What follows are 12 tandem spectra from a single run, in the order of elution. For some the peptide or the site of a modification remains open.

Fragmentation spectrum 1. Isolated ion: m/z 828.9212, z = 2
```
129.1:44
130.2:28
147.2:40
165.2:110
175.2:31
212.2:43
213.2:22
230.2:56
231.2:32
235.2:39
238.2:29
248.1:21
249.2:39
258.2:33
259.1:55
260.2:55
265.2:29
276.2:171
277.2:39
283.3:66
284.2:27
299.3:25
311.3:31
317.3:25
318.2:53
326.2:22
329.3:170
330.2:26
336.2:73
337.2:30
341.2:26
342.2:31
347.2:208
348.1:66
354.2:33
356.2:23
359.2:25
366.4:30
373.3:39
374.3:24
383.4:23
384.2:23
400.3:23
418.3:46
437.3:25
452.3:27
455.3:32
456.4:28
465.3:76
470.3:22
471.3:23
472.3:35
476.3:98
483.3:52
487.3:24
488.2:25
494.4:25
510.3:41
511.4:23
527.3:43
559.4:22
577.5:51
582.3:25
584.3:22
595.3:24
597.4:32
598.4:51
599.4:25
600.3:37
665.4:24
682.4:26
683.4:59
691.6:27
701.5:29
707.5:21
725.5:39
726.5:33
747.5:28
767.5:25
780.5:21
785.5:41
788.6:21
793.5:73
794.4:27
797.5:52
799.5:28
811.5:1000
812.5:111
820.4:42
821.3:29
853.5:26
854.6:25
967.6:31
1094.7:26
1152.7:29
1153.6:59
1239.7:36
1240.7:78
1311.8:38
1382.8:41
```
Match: M[Oxidation]QAASGQLQ[Deamidated]QSHLLK
Estimated confidence: more likely than not, 70%
Runners-up: M[Oxidation]QAASGQLQQ[Deamidated]SHLLK - less likely, 20%; M[Oxidation]QAASGQ[Deamidated]LQQSHLLK - less likely, 5%
Fragment assignments (best match):
y1-H2O	129.1
y1	147.2
a2	248.1
b2-H2O	258.2
b2-NH3	259.1
y2	260.2
b2	276.2
b3-H2O	329.3
b3	347.2
y3-NH3	356.2
y3	373.3
b4-H2O	400.3
b4	418.3
b5-H2O	487.3
b5-NH3	488.2
y4	510.3
y5	597.4
y6-H2O	707.5
y6	725.5
b8-H2O	785.5
y8	967.6
y10	1152.7
y11	1239.7

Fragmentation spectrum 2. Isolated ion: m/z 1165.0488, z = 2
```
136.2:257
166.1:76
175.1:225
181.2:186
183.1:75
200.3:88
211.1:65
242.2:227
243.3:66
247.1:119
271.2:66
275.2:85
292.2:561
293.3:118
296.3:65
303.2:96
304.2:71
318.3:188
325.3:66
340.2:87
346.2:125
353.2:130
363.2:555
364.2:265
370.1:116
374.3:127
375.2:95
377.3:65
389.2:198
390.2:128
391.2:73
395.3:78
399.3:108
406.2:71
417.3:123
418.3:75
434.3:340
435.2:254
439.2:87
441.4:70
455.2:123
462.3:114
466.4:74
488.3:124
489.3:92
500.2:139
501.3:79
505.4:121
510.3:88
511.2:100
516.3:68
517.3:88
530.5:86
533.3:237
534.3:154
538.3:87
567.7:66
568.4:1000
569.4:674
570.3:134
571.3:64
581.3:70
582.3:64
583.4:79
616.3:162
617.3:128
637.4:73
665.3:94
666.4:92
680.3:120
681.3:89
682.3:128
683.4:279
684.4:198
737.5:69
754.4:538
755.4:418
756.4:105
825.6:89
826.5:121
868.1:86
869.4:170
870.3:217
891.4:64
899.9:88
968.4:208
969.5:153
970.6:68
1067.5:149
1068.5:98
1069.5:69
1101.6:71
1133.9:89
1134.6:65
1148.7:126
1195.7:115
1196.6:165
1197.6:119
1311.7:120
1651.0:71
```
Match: YQAAVM[Oxidation]PLEDGAVVDAN[Deamidated]GHAQR
Estimated confidence: highly likely, 95%
Runners-up: none
Calculated mass: 2328.0805 Da
Bond coverage: 16 of 21
Protein match: Uncharacterized protein (SPN3US_0022, G5DEB5)
Organism: Salmonella phage
Fragment assignments:
y1	175.1
b2-NH3	275.2
b2	292.2
y2	303.2
b3-NH3	346.2
b3	363.2
y3	374.3
a4	406.2
b4-NH3	417.3
b4	434.3
a5	505.4
y4	511.2
b5-NH3	516.3
b5	533.3
y5	568.4
y6-H2O	665.3
b6	680.3
y6	683.4
y7-NH3	737.5
y7	754.4
y16(2+)	825.6
y8	869.4
y9	968.4
y9 13C	969.5
y10	1067.5
y10 13C	1068.5
b10	1134.6
y12	1195.7

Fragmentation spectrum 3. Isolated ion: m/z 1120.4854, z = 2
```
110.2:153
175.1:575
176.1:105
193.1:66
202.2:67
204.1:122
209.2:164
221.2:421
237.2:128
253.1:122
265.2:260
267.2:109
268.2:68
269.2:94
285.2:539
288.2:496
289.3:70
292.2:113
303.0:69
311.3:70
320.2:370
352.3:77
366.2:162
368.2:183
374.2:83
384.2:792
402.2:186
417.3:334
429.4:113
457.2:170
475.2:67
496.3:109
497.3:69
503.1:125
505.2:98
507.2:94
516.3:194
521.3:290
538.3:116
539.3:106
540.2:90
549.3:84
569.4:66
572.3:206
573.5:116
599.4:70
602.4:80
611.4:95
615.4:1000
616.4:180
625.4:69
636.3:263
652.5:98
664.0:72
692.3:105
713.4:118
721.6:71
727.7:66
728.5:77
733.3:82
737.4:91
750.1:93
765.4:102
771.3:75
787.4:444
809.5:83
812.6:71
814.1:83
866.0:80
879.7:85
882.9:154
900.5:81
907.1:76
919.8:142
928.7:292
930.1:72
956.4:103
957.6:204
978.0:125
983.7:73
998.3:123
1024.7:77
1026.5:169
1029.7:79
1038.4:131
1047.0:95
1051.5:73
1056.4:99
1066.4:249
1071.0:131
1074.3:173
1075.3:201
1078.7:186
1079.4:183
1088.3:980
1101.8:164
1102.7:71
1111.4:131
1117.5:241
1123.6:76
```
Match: M[Oxidation]HVHDENN[Deamidated]EC[Carbamidomethyl]GIGDVVEIR
Estimated confidence: about even, 55%
Runners-up: M[Oxidation]HVHDEN[Deamidated]NEC[Carbamidomethyl]GIGDVVEIR - less likely, 30%
Fragment assignments (best match):
H immonium	110.2
y1	175.1
b2-H2O	267.2
b2	285.2
y2	288.2
b3-H2O	366.2
b3	384.2
y3	417.3
y4	516.3
b4	521.3
y5	615.4
y5 13C	616.4
b5	636.3
y6-NH3	713.4
b6	765.4
y7	787.4
y8	900.5
y9	957.6
y18(2+)	1047.0
parent-H2O(2+)	1111.4
y10	1117.5

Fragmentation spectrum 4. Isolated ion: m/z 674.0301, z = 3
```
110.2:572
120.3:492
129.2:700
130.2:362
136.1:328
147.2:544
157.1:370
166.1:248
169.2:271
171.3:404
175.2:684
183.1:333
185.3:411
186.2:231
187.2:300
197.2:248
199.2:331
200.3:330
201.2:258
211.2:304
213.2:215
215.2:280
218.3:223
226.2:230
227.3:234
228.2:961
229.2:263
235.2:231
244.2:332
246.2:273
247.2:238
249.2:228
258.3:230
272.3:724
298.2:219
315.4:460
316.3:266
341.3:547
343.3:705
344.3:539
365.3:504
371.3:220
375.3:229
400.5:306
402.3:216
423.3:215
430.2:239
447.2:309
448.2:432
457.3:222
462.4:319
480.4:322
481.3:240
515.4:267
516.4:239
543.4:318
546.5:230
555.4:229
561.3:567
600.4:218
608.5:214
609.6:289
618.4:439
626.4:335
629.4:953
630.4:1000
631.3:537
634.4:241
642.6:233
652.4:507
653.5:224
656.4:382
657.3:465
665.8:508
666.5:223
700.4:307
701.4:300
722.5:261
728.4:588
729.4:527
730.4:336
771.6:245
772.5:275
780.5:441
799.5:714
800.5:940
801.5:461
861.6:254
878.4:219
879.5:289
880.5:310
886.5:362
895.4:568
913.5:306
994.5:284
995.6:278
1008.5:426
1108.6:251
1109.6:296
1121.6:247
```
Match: RNMINVALNN[Deamidated]GTLQHPVK
Estimated confidence: about even, 55%
Runners-up: RNMIN[Deamidated]VALNNGTLQHPVK - less likely, 25%; RNMINVALNNGTLQ[Deamidated]HPVK - less likely, 15%
Fragment assignments (best match):
H immonium	110.2
a1	129.2
b2(2+)	136.1
y1	147.2
y2-H2O	228.2
y2	246.2
b4(2+)	258.3
b5(2+)	315.4
y3	343.3
b7(2+)	400.5
b3	402.3
y4	480.4
b4	515.4
y5	608.5
b5	629.4
b6	728.4
b7	799.5
y8	879.5
y9	994.5
y10	1108.6

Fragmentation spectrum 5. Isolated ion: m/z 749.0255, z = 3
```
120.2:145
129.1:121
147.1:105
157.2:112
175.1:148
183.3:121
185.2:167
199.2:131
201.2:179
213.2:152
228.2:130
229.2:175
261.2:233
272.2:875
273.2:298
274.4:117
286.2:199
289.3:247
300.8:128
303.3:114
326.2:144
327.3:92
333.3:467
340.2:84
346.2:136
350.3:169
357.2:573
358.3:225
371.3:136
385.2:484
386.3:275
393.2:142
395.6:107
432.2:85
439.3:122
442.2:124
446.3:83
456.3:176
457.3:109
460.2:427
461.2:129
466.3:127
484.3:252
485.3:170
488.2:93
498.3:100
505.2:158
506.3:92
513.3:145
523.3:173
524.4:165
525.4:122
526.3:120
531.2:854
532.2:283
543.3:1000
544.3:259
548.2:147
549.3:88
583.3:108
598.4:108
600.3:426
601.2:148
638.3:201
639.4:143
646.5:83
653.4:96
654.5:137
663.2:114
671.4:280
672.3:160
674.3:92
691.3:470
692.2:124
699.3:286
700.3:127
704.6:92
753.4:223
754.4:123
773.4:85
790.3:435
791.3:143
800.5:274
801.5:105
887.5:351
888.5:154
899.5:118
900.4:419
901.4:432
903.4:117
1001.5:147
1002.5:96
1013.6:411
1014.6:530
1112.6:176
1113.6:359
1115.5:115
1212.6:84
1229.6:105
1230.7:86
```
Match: [Delta:H(2)C(2)]-FDGNAC[Carbamidomethyl]VILNNNSEQPIGTR
Estimated confidence: highly likely, 85%
Runners-up: anything else - less likely, 15%
Calculated mass: 2244.0593 Da
Bond coverage: 16 of 19
Fragment assignments:
F immonium	120.2
y1	175.1
a2	261.2
y5(2+)	272.2
y3	333.3
b3	346.2
a4	432.2
b4-H2O	442.2
y4	446.3
b4	460.2
b4 13C	461.2
b5-H2O	513.3
b5	531.2
b5 13C	532.2
y5	543.3
y5 13C	544.3
y6-H2O	653.4
y6	671.4
y6 13C	672.3
b6	691.3
b6 13C	692.2
b7	790.3
b7 13C	791.3
y7	800.5
y7 13C	801.5
y8	887.5
y8 13C	888.5
b16(2+)	900.4
b8	903.4
y9	1001.5
y9 13C	1002.5
y10	1115.5
y11	1229.6
y11 13C	1230.7

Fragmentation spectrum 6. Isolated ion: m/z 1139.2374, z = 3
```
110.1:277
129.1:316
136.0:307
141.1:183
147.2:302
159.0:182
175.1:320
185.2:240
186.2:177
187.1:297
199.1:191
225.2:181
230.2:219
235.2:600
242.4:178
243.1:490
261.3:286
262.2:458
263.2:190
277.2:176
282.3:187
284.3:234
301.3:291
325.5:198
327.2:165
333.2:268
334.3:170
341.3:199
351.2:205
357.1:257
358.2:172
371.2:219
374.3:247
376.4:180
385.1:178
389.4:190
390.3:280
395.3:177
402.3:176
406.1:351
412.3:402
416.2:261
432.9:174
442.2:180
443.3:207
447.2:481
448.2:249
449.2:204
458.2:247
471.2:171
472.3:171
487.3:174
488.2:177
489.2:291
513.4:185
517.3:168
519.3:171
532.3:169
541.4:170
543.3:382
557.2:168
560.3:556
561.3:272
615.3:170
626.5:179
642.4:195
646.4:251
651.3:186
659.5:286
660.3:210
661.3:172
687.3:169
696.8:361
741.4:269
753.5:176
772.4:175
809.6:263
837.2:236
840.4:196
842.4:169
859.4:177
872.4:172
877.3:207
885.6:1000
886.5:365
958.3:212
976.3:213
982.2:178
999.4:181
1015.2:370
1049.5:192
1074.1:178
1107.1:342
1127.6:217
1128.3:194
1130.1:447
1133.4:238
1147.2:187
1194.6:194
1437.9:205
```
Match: DANDTGSTDVQVALLTAQINH[Carbamidomethyl]LQGHFAEHKK
Estimated confidence: about even, 55%
Runners-up: DANDTGSTDVQVALLTAQINHLQGH[Carbamidomethyl]FAEHKK - less likely, 10%; anything else - less likely, 35%
Fragment assignments (best match):
H immonium	110.1
y1-H2O	129.1
y1	147.2
a2	159.0
b2	187.1
b3	301.3
y3-NH3	395.3
y3	412.3
b4	416.2
b5	517.3
y4	541.4
b6-NH3	557.2
b17(2+)	837.2
b9-H2O	859.4
b9	877.3
y23(3+)	885.6
b10-H2O or y16(2+)	958.3
b10	976.3
y17(2+)	1015.2
y19(2+)	1107.1
parent-H2O(3+)	1133.4
y10	1194.6

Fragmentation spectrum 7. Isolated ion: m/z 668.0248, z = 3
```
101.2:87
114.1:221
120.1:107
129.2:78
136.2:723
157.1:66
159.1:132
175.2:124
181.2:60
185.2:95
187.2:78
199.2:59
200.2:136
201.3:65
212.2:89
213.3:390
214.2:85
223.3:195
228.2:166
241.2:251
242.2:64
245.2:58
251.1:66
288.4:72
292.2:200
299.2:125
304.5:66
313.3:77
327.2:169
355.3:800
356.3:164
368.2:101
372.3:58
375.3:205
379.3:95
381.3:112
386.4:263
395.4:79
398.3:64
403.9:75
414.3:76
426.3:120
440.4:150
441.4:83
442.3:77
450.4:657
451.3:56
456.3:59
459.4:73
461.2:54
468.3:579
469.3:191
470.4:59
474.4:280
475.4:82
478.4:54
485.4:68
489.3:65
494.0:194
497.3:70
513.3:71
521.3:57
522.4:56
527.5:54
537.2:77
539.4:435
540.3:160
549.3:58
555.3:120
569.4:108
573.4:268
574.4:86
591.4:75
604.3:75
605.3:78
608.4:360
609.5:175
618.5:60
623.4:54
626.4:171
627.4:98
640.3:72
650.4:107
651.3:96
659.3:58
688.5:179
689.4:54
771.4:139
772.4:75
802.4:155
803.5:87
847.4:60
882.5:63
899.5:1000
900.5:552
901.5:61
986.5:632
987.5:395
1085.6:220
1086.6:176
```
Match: [Acetyl]-VVNIASYQVSPNDVVSIR
Estimated confidence: highly likely, 85%
Runners-up: anything else - less likely, 15%
Calculated mass: 2001.0531 Da
Bond coverage: 15 of 17
Fragment assignments:
a1	114.1
Y immonium	136.2
y1-H2O	157.1
y1	175.2
a2	213.3
b2-H2O	223.3
b2	241.2
y2	288.4
a3	327.2
b3	355.3
b3 13C	356.3
y3	375.3
a4	440.4
y8(2+)	450.4
y4-H2O	456.3
b4	468.3
b4 13C	469.3
y4	474.4
y4 13C	475.4
y9(2+)	494.0
b5-H2O	521.3
b5	539.4
b5 13C	540.3
y5	573.4
y5 13C	574.4
b6-H2O	608.4
b6-H2O 13C	609.5
b6	626.4
y6	688.5
y6 13C	689.4
b7-H2O	771.4
y7	802.4
y7 13C	803.5
y8-NH3	882.5
y8	899.5
y8 13C	900.5
y9	986.5
y9 13C	987.5
y10	1085.6
y10 13C	1086.6

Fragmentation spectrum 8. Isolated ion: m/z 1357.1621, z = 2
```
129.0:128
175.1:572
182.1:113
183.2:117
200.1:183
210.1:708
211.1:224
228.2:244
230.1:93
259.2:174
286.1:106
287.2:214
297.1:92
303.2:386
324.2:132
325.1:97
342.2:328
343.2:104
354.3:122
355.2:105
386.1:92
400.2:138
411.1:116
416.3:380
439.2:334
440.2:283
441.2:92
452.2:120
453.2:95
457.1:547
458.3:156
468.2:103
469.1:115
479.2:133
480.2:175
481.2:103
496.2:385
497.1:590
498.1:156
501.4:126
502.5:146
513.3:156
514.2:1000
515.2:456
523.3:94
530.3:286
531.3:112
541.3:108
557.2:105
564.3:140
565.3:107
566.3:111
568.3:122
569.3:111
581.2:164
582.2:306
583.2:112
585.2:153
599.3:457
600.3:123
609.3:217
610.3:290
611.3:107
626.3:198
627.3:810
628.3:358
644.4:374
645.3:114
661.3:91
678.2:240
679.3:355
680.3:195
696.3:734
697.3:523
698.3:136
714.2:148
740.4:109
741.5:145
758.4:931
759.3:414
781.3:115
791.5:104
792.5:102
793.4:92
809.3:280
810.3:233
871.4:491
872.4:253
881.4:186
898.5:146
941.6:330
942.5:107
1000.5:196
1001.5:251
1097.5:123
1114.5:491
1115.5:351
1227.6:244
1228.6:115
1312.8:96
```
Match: [Carbamyl]-NANDGISIAQTTEGALNEINNNLQR
Estimated confidence: about even, 60%
Runners-up: anything else - about even, 40%
Fragment assignments:
y1	175.1
y2-NH3	286.1
y2	303.2
b3	343.2
y3	416.3
b5-H2O	497.1
y4-NH3	513.3
y4	530.3
y4 13C	531.3
b6-H2O	610.3
y5-H2O	626.3
y5-NH3	627.3
y5	644.4
y5 13C	645.3
y6	758.4
y6 13C	759.3
y7	871.4
y7 13C	872.4
b9-H2O	881.4
y8	1000.5
y9-NH3	1097.5
y9	1114.5
y9 13C	1115.5
y10	1227.6
y10 13C	1228.6

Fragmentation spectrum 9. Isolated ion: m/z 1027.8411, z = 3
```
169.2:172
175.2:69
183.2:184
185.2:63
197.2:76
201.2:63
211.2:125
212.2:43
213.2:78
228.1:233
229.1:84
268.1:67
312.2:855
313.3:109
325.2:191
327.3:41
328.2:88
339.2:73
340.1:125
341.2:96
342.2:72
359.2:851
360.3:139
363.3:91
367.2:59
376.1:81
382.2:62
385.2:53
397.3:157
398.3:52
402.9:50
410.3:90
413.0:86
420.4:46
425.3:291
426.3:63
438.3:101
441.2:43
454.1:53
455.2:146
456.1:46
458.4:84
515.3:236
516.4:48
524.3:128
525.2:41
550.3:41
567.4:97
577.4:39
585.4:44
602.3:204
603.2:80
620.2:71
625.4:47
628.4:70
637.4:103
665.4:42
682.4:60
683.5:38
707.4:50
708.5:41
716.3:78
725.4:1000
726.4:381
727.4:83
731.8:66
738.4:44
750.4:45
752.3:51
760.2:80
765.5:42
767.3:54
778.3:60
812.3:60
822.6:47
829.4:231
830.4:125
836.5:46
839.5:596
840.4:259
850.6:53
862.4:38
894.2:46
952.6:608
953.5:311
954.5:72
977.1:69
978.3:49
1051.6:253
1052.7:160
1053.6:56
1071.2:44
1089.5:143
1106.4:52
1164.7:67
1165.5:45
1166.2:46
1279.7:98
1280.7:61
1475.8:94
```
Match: INPIEDM[Oxidation]PYDEN[Deamidated]GTPVDIVLNPLGVPSR
Estimated confidence: highly likely, 90%
Runners-up: none
Calculated mass: 3080.5012 Da
Bond coverage: 19 of 27
Fragment assignments:
y1	175.2
b2-NH3	211.2
b2	228.1
b3	325.2
y3	359.2
y3 13C	360.3
y7(2+)	363.3
a4	410.3
b4	438.3
y4	458.4
y5	515.3
y5 13C	516.4
b5-NH3	550.3
b5	567.4
y6	628.4
b6	682.4
y7-H2O	707.4
y7	725.4
y7 13C	726.4
y14(2+)	738.4
b7	829.4
b7 13C	830.4
y8	839.5
y8 13C	840.4
y9	952.6
y9 13C	953.5
y10	1051.6
y10 13C	1052.7
b9	1089.5
y11	1164.7
y11 13C	1165.5
y12	1279.7
y12 13C	1280.7
y14 or y27-H2O(2+)	1475.8

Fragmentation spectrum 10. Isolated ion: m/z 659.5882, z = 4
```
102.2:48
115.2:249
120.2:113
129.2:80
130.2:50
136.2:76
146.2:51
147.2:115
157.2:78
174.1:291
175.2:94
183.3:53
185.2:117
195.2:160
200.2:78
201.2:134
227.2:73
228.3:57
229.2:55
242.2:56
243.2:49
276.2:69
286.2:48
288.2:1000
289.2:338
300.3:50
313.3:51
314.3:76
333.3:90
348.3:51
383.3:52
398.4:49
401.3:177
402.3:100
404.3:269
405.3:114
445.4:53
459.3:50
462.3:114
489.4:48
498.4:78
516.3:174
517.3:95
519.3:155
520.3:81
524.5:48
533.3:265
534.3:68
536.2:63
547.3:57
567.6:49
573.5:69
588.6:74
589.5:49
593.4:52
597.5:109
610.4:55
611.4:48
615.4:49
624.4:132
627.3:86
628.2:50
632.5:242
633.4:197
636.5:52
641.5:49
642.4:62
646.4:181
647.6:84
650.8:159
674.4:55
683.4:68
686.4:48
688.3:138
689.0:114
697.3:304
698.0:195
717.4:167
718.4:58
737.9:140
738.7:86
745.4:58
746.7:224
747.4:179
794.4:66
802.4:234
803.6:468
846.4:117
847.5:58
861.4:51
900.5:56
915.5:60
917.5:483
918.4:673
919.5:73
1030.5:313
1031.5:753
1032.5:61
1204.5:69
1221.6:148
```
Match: Q[Deamidated]ALNNGHTVEQAEVLLAEALANNSK
Estimated confidence: about even, 45%
Runners-up: QALNN[Deamidated]GHTVEQAEVLLAEALANNSK - about even, 45%; QALN[Deamidated]NGHTVEQAEVLLAEALANNSK - less likely, 5%
Protein match: Uncharacterized protein (SPN3US_0038, G5DED1)
Organism: Salmonella phage
Fragment assignments (best match):
y1-H2O	129.2
y1	147.2
b2	201.2
a3	286.2
b3	314.3
y3	348.3
y9(2+)	459.3
y4	462.3
y5-NH3 or y10(2+)	516.3
y5	533.3
y5 13C	534.3
b11(2+)	597.5
y6	646.4
y6 13C	647.6
y13(2+)	686.4
b13-H2O(2+)	688.3
b13(2+)	697.3
y7	717.4
b14-H2O(2+)	737.9
b15(2+)	803.6
y8	846.4
y8 13C	847.5
y9	917.5
b9-H2O	918.4
y10	1030.5

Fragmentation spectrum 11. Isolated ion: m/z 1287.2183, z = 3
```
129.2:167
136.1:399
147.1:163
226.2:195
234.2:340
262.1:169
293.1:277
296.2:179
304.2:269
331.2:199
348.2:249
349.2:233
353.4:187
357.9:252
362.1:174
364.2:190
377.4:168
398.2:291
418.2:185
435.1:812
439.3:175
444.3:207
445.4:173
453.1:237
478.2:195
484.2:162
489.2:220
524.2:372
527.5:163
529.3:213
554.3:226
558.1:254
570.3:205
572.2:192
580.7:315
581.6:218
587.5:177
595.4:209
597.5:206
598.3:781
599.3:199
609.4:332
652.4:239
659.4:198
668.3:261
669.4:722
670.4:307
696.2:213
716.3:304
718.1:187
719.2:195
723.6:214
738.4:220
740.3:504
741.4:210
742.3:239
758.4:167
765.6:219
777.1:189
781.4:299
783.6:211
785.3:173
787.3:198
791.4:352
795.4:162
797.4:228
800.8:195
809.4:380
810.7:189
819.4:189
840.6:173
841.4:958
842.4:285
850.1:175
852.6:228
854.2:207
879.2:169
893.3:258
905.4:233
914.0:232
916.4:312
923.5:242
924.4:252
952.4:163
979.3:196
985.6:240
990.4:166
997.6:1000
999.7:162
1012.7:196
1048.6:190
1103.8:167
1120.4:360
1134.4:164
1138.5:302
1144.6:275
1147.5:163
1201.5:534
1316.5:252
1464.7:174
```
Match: NQDNHSINSQN[Deamidated]GDGVGYTMAYEFDGFGVTAAYSNSK
Estimated confidence: about even, 60%
Runners-up: anything else - about even, 40%
Fragment assignments:
y1-H2O	129.2
Y immonium	136.1
y1	147.1
y2	234.2
y3-NH3	331.2
y3	348.2
y4-NH3	418.2
y4	435.1
a4	444.3
y5	598.3
y5 13C	599.3
b5	609.4
y6-NH3	652.4
a6	668.3
y6	669.4
y6 13C	670.4
y7	740.3
y7 13C	741.4
a7	781.4
b15(2+) or b7-H2O	791.4
b7	809.4
y8	841.4
y8 13C	842.4
b8-H2O	905.4
y17(2+)	914.0
b8 or y9-NH3	923.5
y10	997.6
b10-H2O	1120.4
b21(2+)	1134.4
b10	1138.5
y11	1144.6
y12	1201.5
y13	1316.5

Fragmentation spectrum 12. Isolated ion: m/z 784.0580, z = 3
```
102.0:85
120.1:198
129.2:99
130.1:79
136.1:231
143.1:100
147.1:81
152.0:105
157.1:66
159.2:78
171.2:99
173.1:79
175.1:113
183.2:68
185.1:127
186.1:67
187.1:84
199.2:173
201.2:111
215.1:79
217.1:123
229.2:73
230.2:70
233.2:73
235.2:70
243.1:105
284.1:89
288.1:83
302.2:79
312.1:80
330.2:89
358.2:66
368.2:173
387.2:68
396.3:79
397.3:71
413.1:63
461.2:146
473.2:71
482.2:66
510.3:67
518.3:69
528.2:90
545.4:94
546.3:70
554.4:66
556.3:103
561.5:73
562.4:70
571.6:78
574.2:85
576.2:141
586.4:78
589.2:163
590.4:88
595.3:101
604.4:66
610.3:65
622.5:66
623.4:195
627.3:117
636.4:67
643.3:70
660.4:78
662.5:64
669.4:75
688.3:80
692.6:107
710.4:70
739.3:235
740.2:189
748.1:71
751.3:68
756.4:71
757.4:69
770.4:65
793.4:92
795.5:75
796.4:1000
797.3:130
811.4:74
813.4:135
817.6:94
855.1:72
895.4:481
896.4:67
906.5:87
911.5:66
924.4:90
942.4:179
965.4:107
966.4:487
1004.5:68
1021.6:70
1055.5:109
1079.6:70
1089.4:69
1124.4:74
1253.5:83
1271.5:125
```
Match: AGN[Ammonia-loss]GLGGLSTMLSEIAVGYDNSLK
Estimated confidence: about even, 45%
Runners-up: anything else - about even, 55%
Fragment assignments:
b2 or y1-H2O	129.2
Y immonium	136.1
y1	147.1
b8(2+)	312.1
y3-NH3	330.2
a5	368.2
b5	396.3
y4	461.2
a7	482.2
b7	510.3
b12(2+)	528.2
y5	576.2
a8	595.3
b8	623.4
b14-H2O(2+)	627.3
b14(2+)	636.4
b9	710.4
y6	739.3
y14(2+)	770.4
b10-H2O	793.4
y7	796.4
y7 13C	797.3
b10	811.4
y8	895.4
y8 13C	896.4
b11-H2O	924.4
b11	942.4
y9	966.4
b12	1055.5
y10	1079.6
b14	1271.5

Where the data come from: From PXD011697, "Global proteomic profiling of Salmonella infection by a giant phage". The material is from Salmonella phage SPN3US. Sample details: material: cells; medium: M9CA medium with glucose. The protein sample was treated with trypsin for digestion. The mass spectrometer used for acquisition was Orbitrap Fusion Lumos. The fragment scans are low resolution (about ±0.5 m/z).